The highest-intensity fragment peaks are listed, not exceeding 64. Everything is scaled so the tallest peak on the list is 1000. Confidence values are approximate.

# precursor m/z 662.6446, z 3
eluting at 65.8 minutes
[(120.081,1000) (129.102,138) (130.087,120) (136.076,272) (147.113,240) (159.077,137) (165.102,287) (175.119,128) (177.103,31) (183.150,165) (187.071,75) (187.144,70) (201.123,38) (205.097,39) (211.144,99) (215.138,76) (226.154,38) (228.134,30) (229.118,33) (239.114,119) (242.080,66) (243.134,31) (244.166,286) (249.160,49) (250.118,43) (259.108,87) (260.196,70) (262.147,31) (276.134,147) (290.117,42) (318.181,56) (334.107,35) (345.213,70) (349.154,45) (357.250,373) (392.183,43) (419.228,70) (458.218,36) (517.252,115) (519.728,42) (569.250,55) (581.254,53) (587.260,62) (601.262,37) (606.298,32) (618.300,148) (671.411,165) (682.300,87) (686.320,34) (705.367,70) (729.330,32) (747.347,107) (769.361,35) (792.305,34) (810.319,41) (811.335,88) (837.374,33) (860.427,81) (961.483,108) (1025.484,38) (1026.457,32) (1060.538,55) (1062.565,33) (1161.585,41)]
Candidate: FQYGQHTVTLETGM[Oxidation]MAR
Reliability: 55%
Close rivals: FQYGQHTVTLETGMM[Oxidation]AR (35%)
Taxon: Proteus mirabilis
Measured neutral mass: 1984.912 Da
What each peak is, assuming the first:
* 175.12 = y1
* 581.25 = y5
* 682.30 = y6
* 811.34 = y7
* 1025.48 = y9
* 276.13 = b2
* 517.25 = y5-CH4SO
* 618.30 = y6-CH4SO
* 747.35 = y7-CH4SO
* 860.43 = y8-CH4SO
* 961.48 = y9-CH4SO
* 1060.54 = y10-CH4SO
* 1161.59 = y11-CH4SO
* 259.11 = b2-NH3
* 120.08 = imm(F)
* 136.08 = imm(Y)
Likely interfering peptide: DAM[Oxidation]THTHINYIGSGLPLK (3+, m/z 662.00): y1 147.11, b2 187.07, y2 260.20, b3 334.11, y3 357.25, y7 671.41, b7 810.32

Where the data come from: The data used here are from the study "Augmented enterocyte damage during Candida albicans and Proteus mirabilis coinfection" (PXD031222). The study covers Candida albicans and Proteus mirabilis HI4320. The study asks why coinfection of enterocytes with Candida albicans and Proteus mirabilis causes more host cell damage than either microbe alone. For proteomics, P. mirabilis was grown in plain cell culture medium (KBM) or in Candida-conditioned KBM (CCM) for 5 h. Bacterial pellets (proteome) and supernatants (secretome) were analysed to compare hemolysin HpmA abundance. The protein sample was treated with trypsin for digestion. Instrument | Q Exactive HF.